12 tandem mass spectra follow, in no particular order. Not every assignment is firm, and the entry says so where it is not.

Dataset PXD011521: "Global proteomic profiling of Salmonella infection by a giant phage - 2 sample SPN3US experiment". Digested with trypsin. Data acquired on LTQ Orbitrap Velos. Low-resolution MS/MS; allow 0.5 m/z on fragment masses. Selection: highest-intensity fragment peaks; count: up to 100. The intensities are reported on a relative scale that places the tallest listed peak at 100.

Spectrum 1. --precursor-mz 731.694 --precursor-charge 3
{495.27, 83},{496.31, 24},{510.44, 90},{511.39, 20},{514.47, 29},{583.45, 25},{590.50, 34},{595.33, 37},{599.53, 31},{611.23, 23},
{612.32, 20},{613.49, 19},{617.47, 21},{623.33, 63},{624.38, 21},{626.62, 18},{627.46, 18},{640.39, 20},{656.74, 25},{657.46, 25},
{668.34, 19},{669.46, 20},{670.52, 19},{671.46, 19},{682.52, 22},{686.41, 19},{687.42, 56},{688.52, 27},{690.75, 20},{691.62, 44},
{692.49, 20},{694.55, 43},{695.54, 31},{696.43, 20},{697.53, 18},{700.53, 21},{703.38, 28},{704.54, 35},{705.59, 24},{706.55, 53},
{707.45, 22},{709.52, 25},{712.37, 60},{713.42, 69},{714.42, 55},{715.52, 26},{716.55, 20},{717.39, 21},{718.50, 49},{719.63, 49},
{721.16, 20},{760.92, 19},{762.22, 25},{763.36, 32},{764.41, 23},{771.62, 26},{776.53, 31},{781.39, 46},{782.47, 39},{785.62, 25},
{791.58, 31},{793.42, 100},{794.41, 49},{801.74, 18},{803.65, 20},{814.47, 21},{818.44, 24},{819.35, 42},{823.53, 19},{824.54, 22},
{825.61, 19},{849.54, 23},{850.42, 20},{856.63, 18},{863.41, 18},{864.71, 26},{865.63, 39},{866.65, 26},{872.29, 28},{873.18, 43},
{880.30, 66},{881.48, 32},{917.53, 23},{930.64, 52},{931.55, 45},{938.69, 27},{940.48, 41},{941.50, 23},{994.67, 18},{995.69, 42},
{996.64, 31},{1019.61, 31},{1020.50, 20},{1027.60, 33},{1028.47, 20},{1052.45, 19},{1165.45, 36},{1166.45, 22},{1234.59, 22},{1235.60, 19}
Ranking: not identified

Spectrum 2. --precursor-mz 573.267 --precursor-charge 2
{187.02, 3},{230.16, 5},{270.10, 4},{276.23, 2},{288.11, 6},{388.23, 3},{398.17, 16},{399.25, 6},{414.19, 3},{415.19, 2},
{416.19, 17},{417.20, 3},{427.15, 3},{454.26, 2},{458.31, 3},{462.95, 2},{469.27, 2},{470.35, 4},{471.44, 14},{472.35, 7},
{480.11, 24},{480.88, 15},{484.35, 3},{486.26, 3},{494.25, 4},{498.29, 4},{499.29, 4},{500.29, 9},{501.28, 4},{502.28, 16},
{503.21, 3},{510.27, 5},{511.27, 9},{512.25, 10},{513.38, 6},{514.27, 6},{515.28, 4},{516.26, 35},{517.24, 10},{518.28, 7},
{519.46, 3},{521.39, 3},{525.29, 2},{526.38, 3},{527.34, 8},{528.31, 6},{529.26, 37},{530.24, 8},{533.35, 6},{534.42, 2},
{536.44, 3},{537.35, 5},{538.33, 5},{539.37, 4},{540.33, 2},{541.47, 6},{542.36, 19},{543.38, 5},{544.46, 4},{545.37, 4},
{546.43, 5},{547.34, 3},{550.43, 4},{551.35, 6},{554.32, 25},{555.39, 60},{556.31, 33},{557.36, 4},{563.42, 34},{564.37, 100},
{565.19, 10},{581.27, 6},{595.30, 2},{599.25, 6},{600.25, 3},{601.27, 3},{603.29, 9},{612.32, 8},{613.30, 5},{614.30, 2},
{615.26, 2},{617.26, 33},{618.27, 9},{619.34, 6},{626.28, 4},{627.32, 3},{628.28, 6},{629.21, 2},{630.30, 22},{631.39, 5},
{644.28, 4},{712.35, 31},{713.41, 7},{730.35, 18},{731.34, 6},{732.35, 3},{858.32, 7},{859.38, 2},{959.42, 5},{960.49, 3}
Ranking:
#1 GETQDIEPEK | 55%
#2 GETQIDEPEK | 40%
These differ by one swap of neighbours.
Explained peaks (first sequence): 276.23 y2, 502.28 y4, 730.35 y6, 959.42 y8, 480.11 y8++, 187.02 b2, 288.11 b3, 416.19 b4, 644.28 b6, 471.44 y8-H2O++, 270.10 b3-H2O, 398.17 b4-H2O, 626.28 b6-H2O, 388.23 a4, 564.37 prec-H2O++, 417.20 b4 isotope, 731.34 y6 isotope, 960.49 y8 isotope

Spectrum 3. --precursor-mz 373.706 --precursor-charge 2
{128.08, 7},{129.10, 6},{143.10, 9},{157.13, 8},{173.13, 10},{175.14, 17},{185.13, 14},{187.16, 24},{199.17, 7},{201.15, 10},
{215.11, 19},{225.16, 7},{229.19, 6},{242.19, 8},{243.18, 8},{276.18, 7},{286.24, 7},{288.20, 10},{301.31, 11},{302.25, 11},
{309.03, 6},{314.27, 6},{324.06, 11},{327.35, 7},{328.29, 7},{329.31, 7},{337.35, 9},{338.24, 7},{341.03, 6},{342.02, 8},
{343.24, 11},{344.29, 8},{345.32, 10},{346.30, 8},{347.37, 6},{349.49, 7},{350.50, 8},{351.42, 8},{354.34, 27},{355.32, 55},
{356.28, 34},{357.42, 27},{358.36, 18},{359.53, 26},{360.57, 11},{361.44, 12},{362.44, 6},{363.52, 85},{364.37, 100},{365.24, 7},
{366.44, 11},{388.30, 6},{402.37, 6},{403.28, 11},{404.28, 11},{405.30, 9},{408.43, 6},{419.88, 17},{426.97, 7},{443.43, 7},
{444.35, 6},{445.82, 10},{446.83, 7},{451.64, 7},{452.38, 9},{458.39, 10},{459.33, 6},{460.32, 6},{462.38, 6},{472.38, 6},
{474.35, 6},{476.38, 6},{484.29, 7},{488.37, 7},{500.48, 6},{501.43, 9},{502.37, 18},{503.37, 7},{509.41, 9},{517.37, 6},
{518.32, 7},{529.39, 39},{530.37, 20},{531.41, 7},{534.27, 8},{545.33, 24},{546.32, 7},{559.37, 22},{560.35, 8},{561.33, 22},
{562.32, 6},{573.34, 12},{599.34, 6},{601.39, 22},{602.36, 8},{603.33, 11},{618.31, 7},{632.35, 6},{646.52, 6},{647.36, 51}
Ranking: unassigned

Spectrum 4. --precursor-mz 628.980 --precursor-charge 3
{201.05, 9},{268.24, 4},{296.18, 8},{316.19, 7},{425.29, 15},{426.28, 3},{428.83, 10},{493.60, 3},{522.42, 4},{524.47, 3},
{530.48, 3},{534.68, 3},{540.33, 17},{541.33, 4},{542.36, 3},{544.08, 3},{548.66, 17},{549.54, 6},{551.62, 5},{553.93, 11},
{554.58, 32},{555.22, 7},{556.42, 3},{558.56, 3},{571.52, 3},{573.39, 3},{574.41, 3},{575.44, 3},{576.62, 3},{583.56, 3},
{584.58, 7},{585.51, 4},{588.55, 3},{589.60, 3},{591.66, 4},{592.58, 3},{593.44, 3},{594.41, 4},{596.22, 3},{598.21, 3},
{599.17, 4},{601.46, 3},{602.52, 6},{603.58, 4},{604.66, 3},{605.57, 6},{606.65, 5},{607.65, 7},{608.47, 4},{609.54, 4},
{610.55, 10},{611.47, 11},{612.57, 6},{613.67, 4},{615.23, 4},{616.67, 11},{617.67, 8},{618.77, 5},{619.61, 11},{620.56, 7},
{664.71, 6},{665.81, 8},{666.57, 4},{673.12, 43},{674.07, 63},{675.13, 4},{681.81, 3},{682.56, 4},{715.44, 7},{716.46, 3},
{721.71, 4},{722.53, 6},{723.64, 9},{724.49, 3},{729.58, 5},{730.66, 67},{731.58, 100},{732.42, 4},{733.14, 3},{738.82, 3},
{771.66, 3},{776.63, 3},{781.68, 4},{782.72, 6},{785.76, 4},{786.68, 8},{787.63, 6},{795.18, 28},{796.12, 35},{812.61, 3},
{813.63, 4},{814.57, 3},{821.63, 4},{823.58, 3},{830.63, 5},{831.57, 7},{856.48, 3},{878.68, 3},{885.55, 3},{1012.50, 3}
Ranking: none found

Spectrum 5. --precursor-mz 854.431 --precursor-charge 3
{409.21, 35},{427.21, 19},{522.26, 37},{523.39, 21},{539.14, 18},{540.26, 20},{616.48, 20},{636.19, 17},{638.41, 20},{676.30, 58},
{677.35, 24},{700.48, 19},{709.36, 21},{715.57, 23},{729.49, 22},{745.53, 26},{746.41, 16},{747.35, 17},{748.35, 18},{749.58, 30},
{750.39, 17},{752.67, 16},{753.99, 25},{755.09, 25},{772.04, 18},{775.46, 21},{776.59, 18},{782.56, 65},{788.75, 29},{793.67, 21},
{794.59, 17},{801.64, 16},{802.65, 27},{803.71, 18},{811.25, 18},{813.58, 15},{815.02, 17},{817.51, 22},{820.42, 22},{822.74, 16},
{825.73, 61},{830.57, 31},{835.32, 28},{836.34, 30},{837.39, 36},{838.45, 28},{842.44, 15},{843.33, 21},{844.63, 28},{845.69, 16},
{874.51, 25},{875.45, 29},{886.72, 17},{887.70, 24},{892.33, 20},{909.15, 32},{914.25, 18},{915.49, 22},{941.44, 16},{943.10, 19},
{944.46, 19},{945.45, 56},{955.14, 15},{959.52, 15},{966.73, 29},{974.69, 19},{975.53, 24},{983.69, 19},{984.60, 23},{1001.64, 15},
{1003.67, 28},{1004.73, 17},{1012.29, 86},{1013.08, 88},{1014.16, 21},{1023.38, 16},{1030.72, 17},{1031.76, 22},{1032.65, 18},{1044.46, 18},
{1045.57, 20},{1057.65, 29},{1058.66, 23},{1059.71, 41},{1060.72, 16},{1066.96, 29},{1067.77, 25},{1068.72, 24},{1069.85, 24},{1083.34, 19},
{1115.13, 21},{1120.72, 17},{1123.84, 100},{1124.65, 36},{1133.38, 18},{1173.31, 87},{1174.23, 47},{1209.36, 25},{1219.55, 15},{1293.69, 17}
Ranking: no confident match

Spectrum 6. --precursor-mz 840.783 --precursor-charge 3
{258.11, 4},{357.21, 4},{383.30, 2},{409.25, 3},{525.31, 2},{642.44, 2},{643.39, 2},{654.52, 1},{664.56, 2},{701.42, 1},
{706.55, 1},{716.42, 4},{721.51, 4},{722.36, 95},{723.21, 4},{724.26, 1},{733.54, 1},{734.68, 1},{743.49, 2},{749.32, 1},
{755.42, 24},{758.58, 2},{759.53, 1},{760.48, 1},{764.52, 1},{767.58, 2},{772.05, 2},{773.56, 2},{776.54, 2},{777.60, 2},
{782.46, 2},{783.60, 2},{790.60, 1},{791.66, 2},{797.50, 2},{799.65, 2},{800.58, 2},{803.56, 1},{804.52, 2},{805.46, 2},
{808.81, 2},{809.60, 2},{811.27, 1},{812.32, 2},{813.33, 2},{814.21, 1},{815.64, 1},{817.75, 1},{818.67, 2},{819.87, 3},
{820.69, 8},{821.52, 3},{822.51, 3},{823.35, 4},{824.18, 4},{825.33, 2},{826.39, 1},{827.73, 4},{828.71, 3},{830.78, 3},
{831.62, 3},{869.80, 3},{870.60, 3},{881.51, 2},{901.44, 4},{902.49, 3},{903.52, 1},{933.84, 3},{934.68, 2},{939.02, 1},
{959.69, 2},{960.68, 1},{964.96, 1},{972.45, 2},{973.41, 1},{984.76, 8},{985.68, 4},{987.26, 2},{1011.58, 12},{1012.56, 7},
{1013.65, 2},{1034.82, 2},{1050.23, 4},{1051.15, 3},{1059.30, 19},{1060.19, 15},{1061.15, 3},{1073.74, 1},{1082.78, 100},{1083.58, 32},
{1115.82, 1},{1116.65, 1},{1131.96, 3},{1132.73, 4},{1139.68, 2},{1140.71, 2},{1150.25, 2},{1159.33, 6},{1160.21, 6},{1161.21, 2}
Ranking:
#1 AWVPVTQVPNC(cam)WLLVDGVNKPK | 40%
Explained peaks: 642.44 y6, 772.05 y13++, 820.69 y14++, 984.76 y17++, 722.36 y19+++, 755.42 y20+++, 258.11 b2, 357.21 b3, 782.46 b7, 1082.78 y10 or y19++

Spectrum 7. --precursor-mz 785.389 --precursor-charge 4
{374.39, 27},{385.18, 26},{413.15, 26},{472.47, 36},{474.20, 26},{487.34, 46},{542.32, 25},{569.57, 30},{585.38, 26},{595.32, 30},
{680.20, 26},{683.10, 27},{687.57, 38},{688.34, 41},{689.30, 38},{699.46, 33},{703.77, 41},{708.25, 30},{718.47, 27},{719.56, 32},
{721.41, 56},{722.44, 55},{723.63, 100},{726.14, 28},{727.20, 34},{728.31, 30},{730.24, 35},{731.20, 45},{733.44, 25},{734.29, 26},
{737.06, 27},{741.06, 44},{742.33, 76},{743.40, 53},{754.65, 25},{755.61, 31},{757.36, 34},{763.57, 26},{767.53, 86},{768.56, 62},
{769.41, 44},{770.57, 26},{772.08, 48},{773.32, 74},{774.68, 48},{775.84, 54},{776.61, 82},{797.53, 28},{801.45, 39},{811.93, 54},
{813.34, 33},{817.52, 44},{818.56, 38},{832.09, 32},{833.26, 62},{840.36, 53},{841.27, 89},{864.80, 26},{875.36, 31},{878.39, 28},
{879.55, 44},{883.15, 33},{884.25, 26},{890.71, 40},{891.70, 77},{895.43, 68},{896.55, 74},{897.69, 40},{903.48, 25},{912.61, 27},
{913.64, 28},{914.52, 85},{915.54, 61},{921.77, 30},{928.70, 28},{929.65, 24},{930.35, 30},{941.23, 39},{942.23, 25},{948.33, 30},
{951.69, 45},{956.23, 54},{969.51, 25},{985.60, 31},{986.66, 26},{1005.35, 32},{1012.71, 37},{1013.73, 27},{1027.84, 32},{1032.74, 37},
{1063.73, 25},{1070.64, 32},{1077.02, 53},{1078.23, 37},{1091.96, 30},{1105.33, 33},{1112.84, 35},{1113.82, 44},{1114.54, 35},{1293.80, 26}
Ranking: no peptide assigned

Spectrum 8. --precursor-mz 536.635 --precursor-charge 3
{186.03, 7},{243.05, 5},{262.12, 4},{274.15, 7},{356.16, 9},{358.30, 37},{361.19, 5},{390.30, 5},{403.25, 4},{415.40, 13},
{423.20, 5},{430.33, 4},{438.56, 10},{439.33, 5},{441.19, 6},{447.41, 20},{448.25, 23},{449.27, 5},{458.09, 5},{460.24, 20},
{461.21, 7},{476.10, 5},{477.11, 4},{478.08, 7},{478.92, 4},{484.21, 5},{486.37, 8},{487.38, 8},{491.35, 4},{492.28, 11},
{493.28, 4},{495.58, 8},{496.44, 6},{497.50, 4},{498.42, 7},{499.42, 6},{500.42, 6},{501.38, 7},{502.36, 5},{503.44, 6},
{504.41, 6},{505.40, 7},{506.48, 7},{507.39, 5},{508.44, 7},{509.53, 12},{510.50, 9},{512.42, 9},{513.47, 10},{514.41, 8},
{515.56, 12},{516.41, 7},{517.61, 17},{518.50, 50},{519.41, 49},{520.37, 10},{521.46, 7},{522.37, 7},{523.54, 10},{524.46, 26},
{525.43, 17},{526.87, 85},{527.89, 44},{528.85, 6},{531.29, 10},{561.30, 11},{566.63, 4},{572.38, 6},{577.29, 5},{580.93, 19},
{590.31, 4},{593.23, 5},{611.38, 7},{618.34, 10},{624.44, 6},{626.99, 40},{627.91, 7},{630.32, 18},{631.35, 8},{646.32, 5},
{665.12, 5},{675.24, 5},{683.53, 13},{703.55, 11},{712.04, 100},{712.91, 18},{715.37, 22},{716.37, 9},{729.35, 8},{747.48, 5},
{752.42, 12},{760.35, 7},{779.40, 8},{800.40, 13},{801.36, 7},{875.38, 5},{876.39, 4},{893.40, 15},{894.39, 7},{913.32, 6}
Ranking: no confident match

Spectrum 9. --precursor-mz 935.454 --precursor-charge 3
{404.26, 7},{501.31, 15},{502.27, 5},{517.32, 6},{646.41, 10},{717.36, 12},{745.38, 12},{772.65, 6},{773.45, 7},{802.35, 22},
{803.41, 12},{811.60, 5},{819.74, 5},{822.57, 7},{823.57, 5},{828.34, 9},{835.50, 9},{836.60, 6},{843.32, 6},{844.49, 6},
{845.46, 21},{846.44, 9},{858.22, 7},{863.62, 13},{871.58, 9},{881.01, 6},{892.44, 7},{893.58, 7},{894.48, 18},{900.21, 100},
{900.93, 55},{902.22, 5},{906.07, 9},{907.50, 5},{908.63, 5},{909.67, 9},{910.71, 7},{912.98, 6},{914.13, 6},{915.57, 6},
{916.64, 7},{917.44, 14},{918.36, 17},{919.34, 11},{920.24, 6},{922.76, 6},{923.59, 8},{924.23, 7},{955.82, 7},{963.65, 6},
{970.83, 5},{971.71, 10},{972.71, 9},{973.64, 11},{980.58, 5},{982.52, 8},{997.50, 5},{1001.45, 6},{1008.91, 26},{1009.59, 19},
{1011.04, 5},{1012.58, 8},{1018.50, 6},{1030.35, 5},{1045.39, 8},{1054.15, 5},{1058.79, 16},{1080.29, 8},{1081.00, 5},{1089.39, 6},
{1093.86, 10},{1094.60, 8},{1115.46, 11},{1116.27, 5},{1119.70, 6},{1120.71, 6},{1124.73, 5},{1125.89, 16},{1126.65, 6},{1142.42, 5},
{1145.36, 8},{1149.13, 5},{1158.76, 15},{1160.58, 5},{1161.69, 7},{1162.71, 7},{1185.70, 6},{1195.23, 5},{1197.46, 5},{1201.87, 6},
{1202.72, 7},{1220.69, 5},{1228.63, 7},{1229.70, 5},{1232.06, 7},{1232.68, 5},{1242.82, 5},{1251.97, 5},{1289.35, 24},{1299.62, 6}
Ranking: unknown

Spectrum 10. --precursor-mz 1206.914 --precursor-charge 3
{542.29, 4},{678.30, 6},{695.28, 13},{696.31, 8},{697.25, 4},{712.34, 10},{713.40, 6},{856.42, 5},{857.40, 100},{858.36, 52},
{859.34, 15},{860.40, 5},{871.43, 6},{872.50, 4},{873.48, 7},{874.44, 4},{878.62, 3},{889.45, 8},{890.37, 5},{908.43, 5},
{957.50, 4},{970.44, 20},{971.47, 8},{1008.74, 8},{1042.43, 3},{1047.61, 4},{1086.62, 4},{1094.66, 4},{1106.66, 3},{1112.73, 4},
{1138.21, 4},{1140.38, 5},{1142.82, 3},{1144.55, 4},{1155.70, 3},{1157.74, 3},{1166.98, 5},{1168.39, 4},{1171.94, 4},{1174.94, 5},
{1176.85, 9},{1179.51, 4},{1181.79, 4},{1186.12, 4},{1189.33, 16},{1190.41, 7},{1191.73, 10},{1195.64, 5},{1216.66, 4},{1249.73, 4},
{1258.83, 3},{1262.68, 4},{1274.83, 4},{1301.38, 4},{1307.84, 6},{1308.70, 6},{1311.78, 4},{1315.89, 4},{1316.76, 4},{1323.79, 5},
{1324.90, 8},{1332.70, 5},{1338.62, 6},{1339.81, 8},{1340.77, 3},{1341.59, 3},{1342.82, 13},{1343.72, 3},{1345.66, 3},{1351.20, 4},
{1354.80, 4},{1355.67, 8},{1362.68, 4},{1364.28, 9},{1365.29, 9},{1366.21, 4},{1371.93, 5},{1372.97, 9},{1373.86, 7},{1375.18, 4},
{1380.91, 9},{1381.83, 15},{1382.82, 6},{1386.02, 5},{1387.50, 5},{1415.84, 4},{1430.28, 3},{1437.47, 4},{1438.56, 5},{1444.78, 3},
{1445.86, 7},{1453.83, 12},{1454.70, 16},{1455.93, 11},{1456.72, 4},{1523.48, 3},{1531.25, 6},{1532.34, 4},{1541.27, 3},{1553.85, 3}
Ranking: no peptide assigned

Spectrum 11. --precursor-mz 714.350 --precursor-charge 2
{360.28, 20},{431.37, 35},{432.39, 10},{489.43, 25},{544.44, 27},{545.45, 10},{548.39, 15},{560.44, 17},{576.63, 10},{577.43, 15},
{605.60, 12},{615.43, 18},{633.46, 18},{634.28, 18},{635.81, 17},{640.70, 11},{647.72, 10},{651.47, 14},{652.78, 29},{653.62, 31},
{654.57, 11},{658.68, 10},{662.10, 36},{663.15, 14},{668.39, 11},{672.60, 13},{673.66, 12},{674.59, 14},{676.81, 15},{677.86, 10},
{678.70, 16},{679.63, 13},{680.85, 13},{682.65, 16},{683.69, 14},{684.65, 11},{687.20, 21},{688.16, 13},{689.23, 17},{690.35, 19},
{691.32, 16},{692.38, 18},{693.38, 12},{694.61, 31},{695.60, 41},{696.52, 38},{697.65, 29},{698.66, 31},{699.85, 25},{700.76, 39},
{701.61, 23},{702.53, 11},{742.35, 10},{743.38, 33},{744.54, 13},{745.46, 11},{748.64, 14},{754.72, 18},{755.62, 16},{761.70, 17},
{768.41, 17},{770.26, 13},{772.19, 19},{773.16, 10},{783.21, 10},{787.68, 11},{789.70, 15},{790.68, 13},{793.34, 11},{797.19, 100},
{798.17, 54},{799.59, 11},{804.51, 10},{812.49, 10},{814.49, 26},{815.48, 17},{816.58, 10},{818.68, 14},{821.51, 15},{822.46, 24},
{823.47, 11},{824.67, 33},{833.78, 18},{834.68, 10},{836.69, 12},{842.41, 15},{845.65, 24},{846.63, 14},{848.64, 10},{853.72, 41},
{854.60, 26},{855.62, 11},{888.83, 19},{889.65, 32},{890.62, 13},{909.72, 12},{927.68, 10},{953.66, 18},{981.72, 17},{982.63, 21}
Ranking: none found

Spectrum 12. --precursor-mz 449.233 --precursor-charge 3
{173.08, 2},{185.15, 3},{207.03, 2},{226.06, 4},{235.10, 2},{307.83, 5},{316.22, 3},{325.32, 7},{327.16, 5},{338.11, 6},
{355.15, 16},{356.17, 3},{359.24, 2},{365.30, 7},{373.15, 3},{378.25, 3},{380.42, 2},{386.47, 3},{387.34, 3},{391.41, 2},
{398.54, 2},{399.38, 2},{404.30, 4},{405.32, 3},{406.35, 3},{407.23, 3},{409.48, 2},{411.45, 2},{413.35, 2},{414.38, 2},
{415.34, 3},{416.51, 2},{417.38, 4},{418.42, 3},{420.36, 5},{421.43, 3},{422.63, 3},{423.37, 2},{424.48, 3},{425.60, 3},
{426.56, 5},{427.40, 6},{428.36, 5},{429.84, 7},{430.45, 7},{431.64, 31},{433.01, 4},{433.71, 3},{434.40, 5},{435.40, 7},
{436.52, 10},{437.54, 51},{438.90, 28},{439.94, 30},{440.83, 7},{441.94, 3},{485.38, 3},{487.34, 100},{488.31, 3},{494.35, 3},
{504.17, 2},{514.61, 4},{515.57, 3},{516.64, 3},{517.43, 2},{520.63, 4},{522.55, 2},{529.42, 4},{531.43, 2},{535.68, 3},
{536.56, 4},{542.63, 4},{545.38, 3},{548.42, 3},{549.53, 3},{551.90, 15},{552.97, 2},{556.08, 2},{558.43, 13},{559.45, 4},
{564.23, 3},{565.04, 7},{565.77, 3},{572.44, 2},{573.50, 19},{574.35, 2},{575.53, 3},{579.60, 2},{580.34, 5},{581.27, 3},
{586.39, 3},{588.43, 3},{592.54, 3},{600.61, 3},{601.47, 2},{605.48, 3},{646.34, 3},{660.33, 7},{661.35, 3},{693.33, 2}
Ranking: unknown